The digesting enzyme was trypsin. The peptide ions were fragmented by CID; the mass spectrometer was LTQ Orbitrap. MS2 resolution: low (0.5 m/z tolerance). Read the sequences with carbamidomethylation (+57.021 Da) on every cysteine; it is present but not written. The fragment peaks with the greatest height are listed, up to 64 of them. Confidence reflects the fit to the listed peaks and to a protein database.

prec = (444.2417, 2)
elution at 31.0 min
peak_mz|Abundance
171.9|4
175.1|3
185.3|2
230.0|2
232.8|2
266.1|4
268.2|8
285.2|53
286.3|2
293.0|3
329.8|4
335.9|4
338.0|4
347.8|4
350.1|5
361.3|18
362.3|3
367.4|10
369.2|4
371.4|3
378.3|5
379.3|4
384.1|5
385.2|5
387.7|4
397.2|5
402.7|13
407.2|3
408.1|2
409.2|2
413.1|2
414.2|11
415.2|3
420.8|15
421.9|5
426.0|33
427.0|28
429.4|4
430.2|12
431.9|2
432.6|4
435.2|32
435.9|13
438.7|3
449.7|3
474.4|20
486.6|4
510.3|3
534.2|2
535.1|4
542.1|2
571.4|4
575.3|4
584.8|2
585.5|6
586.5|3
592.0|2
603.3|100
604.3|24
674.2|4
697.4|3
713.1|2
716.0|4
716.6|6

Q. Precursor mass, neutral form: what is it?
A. 886.469 Da, the result of (m/z minus 1.00728) times 2.

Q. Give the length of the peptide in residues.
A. Residues: 7.

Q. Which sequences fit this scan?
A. NGIELWR
Conf.: very strong

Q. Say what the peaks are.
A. y1 175.1; b3-NH3 268.2; b3 285.2; y2 361.3; y2 iso1 362.3; b4-NH3 397.2; b4 414.2; b4 iso1 415.2; precursor-H2O++ 435.2; y3 474.4; b5-NH3 510.3; y4 603.3; y4 iso1 604.3

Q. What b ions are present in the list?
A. b3 and b4.